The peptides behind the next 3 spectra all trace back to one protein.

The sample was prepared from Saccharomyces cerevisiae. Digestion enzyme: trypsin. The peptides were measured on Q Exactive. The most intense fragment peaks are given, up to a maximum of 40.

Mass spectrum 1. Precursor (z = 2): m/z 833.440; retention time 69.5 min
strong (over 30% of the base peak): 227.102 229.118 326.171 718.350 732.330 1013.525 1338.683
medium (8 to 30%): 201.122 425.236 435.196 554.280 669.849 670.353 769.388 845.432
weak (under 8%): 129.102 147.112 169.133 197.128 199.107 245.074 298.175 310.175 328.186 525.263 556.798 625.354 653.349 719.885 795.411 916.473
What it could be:
1. VEVPEVPAPTKNEEK | almost certain, 99%
Fragment assignments:
129.102 y1-H2O
147.112 y1
169.133 int(VP-CO)
197.128 int(VP)
199.107 int(PT)
201.122 a2
227.102 int(PE)
229.118 b2
310.175 b3-H2O
326.171 int(EVP)
328.186 b3
425.236 b4
554.280 b5
556.798 y10^2
625.354 a6
653.349 b6
669.849 y12^2
670.353 y12^2 isotope
845.432 y7
916.473 y8
1013.525 y9
1338.683 y12

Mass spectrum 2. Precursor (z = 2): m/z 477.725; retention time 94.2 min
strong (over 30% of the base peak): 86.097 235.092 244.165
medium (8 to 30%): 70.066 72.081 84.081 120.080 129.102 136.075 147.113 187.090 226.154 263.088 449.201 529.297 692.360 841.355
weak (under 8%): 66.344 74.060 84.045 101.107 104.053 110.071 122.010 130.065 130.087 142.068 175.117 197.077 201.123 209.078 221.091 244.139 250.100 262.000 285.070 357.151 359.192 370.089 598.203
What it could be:
1. LC[+45.9877]YGLDPK | almost certain, 99%
Fragment assignments:
70.066 immonium P
84.081 immonium K-NH3
86.097 immonium L/I
101.107 immonium K
129.102 y1-H2O
130.087 y1-NH3
136.075 immonium Y
147.113 y1
221.091 int(YG)
226.154 y2-H2O
235.092 a2
244.165 y2
263.088 b2
359.192 y3
370.089 int(C[+45.9877]YG)
449.201 int(YGLD)
529.297 y5
692.360 y6
841.355 y7

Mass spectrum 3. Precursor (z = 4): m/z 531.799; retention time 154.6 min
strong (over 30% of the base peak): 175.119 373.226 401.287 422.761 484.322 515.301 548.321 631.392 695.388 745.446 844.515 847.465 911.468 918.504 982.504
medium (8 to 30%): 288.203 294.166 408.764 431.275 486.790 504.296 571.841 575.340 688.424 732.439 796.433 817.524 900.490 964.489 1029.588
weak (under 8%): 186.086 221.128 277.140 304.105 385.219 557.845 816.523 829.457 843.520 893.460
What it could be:
1. HRPIALGVQGLADTFM[+15.9949]LLR | almost certain, 99%
Fragment assignments:
175.119 y1
186.086 int(QG)
277.140 b2-NH3
288.203 y2
294.166 b2
373.226 b7^2
401.287 y3
422.761 b8^2
484.322 y4-CH4SO
486.790 b9^2
515.301 b10^2
548.321 y4
571.841 b11^2
575.340 b5
631.392 y5-CH4SO
688.424 b6
695.388 y5
732.439 y6-CH4SO
745.446 b7
796.433 y6
816.523 a8
844.515 b8
847.465 y7-CH4SO
893.460 y7-H2O
911.468 y7
918.504 y8-CH4SO
964.489 y8-H2O
982.504 y8
1029.588 b10

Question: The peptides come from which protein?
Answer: Ribonucleoside-diphosphate reductase large chain 1 (RNR1, P21524).

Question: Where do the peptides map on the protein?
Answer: LCYGLDPK (25-32), HRPIALGVQGLADTFMLLR (502-520), VEVPEVPAPTKNEEK (839-853).

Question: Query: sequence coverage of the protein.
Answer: They account for 42 of the protein's 888 residues (5%).